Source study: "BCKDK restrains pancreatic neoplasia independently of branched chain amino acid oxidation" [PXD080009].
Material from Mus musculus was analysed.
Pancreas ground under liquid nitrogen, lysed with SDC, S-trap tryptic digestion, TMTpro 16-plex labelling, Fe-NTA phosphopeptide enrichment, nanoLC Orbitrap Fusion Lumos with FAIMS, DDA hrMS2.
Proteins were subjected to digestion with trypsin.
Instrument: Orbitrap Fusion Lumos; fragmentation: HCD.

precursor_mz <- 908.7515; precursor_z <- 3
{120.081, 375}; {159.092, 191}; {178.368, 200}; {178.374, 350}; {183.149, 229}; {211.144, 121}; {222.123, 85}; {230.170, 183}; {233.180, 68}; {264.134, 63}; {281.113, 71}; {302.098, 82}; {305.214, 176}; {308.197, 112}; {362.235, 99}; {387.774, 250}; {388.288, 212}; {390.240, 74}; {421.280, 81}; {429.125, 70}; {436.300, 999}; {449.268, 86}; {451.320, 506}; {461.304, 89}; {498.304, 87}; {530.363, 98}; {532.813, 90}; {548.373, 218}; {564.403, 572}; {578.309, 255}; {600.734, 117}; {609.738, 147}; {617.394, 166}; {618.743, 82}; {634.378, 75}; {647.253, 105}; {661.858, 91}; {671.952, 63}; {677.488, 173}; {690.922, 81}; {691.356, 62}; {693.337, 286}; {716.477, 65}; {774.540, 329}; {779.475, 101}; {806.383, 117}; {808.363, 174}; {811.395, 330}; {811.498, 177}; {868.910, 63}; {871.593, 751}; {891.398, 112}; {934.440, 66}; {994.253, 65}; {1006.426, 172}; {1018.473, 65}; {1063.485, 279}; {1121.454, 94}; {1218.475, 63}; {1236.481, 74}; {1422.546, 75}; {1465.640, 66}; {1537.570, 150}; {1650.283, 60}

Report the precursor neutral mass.
2723.233 Da, found by subtracting 1.00728 from the m/z and multiplying the difference by 3.

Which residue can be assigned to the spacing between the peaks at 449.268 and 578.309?
The peaks are 129.041 apart, matching glutamate (E) with residue mass 129.043.

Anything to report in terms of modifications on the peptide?
Yes. To be listed: a TMTpro tag on the N-terminus, phosphorylation on T6 and a TMTpro tag on K19.

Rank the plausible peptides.
(+304.21)-GSEDDT(+79.97)DDDGEDFAPPILK(+304.21)
Probability correct: 0.99
Alternatives: none

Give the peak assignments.
- 451.320: y(1)
- 564.403: y(2)
- 677.488: y(3)
- 774.540: y(4)
- 387.774: y(4) 2+
- 871.593: y(5)
- 436.300: y(5) 2+
- 362.235: b(1)
- 449.268: b(2)
- 578.309: b(3)
- 693.337: b(4)
- 808.363: b(5)
- 891.398: b(6)-H3PO4
- 1006.426: b(7)-H3PO4
- 1121.454: b(8)-H3PO4
- 1236.481: b(9)-H3PO4
- 1422.546: b(11)-H3PO4
- 1537.570: b(12)-H3PO4
- 183.149: internal PI-CO
- 211.144: internal PI
- 302.098: internal DGE
- 308.197: internal PPI
- 421.280: internal PPIL
- 120.081: imm(F)
- 305.214: whole tag

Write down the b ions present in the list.
b1, b2, b3, b4 and b5.